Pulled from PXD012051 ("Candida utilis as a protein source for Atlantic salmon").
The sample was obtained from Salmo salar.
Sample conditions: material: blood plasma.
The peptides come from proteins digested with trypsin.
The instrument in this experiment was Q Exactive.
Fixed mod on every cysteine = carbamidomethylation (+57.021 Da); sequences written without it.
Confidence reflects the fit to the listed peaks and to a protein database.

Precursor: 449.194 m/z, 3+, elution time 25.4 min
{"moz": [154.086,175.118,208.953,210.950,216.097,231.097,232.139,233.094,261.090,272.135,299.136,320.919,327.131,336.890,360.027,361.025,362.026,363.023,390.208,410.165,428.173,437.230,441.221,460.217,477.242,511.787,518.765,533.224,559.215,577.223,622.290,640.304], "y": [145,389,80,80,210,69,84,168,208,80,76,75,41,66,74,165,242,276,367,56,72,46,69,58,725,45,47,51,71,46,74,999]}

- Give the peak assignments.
  y1 (175.12) | int(TN) (216.10) | int(ET) (231.10) | a2 (233.09) | b2 (261.09) | y2-17 (272.14) | y3 (390.21) | y4-17 (460.22) | y4 (477.24) | b5-18 (559.22) | b5 (577.22) | y5-18 (622.29) | y5 (640.30)

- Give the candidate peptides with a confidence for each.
  METNTEYSTNR
P(correct): 99%
Other contenders: none in contention

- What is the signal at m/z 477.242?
  That's y4 at m/z 477.242, in other words the last 4 residues (STNR), charge 1+.

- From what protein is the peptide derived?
  Apolipoprotein B-100 isoform X1 (apobb.1, A0A1S3M8X5), residues 1563 to 1573.

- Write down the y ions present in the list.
  y1, y3, y4 and y5.

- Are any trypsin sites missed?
  No missed sites.